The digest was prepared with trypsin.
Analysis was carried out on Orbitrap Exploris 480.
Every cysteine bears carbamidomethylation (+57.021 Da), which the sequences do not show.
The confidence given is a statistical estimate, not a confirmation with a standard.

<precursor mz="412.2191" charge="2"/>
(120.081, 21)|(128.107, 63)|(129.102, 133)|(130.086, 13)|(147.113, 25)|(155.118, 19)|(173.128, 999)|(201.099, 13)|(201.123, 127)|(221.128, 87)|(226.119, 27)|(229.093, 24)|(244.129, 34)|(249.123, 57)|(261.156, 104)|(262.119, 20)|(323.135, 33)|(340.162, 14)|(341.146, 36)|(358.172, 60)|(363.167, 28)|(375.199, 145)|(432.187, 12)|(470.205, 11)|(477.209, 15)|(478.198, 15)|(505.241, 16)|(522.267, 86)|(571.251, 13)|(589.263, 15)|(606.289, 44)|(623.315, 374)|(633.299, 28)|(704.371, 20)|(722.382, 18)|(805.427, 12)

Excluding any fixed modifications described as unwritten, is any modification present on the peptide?
Modifications to report: none.

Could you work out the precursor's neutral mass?
Taking the proton mass 1.00728 off the m/z and then multiplying by 2 gives 822.424 Da.

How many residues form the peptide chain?
Peptide length = 7 residues.

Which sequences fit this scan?
TVTFNNK - 99%

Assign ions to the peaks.
147.113 (y1+); 261.156 (y2+); 375.199 (y3+); 522.267 (y4+); 623.315 (y5+); 722.382 (y6+); 201.123 (b2+); 129.102 (y1-H2O+); 130.086 (y1-NH3+); 244.129 (y2-NH3+); 358.172 (y3-NH3+); 505.241 (y4-NH3+); 606.289 (y5-NH3+); 704.371 (y6-H2O+); 173.128 (a2+); 201.099 (internal NN-CO); 221.128 (internal TF-CO); 229.093 (internal NN); 249.123 (internal TF); 262.119 (internal FN); 363.167 (internal TFN); 477.209 (internal TFNN); 120.081 (immonium F)

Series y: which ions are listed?
y1, y2, y3, y4, y5 and y6.